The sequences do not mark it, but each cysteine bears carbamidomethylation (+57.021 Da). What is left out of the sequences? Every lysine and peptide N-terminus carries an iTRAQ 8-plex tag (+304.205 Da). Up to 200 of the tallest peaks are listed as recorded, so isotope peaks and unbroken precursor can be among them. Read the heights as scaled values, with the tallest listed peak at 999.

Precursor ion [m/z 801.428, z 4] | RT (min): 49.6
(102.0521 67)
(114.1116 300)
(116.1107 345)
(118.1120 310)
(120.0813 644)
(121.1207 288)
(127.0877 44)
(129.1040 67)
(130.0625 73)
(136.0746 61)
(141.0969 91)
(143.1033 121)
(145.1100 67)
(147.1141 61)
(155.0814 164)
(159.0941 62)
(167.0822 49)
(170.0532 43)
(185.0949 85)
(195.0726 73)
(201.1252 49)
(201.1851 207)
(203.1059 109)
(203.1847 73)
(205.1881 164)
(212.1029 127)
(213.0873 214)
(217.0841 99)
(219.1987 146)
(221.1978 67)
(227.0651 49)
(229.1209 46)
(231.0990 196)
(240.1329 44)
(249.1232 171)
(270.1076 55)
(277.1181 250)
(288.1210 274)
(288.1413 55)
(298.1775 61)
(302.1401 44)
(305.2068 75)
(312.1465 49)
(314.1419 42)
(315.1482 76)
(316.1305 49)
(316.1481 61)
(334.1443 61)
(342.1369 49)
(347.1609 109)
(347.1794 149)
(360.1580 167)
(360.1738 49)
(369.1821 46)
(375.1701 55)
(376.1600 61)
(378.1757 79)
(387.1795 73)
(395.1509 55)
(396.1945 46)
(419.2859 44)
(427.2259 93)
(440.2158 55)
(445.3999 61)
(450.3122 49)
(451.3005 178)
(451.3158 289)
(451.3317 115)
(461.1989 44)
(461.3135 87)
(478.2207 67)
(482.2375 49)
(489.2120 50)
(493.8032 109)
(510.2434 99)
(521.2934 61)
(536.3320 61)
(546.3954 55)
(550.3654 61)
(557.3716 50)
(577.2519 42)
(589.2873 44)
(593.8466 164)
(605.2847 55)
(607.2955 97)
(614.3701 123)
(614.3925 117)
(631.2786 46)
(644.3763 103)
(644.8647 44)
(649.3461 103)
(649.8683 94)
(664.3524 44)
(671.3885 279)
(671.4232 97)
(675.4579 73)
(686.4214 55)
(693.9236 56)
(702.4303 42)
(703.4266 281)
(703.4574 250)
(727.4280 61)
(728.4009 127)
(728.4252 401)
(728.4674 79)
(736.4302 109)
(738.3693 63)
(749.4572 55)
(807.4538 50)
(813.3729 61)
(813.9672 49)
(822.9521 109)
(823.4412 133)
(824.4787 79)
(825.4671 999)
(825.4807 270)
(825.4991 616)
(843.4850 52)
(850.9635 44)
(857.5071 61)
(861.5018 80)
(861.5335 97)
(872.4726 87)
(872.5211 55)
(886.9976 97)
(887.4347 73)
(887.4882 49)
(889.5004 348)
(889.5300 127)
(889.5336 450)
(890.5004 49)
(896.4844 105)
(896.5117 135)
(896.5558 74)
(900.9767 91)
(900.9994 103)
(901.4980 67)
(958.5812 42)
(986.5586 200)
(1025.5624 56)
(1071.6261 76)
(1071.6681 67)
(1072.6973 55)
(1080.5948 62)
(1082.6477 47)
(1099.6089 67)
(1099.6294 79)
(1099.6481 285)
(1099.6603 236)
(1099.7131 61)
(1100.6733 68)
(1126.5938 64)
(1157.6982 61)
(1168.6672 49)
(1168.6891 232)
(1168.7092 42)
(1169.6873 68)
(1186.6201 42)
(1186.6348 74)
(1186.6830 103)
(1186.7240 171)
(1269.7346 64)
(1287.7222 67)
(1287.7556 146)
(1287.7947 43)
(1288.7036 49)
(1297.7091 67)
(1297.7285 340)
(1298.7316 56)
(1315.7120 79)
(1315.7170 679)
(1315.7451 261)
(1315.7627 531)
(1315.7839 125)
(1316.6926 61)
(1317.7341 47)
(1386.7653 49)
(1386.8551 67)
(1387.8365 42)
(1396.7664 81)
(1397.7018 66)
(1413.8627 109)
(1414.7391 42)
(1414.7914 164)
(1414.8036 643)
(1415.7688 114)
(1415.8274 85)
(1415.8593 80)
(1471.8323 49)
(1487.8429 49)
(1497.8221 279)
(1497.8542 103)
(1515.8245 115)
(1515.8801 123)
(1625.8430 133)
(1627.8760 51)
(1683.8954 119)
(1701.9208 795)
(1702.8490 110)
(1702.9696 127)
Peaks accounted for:
451.3158 → y(1) +K
614.3925 → y(2) +Y
728.4252 → y(4) +GG
825.4807 → y(5) +P
896.5117 → y(6) +A
1025.5624 → y(7) +E
1126.5938 → y(8) +T
461.3135 → b(1) +R
703.4266 → b(3) +LE
889.5300 → b(4) +W
986.5586 → b(5) +P
1099.6603 → b(6) +L
1186.6830 → b(7) +S
593.8466 → b(7)(2+)
1315.7451 → b(8) +E
1414.8036 → b(9) +V
1515.8245 → b(10) +T
822.9521 → b(11)(2+) +E
1701.9208 → b(12) +G
900.9994 → b(13)(2+) +V
557.3716 → b(2)-NH3
686.4214 → b(3)-NH3
1082.6477 → b(6)-NH3
1168.6891 → b(7)-H2O
1297.7285 → b(8)-H2O
649.8683 → b(8)-NH3(2+)
1396.7664 → b(9)-H2O
1497.8221 → b(10)-H2O
1627.8760 → b(11)-NH3
1683.8954 → b(12)-H2O
546.3954 → a(2)
675.4579 → a(3)
958.5812 → a(5)
1071.6681 → a(6)
212.1029 → int. PGG
270.1076 → int. TEG-H2O
288.1210 → int. TEG
298.1775 → int. PLS
316.1481 → int. SEV
375.1701 → int. PGGY
136.0746 → Imm-Y
159.0941 → Imm-W
114.1116 → reporter ion
116.1107 → reporter ion
118.1120 → reporter ion
121.1207 → reporter ion
901.4980 → b(13)(2+) 13C
1100.6733 → b(6) 13C
1169.6873 → b(7)-H2O 13C
1298.7316 → b(8)-H2O 13C
Proposed peptide: RLEWPLSEVTEGVFETEAPGGYK
Conf.: 99%
Other possibilities: nothing close
Matched intensity: 34% | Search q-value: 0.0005 | Protein match: VOC domain-containing protein (CALB2, A0ABI8ANG1) | Position in protein: 109-131 | Order taken from the database: L2-E3, F14-E15

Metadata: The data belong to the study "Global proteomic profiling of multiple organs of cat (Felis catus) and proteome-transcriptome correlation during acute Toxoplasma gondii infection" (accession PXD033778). This sample is of Felis catus origin. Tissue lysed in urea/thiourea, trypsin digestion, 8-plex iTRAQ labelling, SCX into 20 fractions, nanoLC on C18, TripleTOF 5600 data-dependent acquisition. Experimental condition: time: 7 days post-infection. Proteolytic enzyme: trypsin. Recorded on TripleTOF 5600.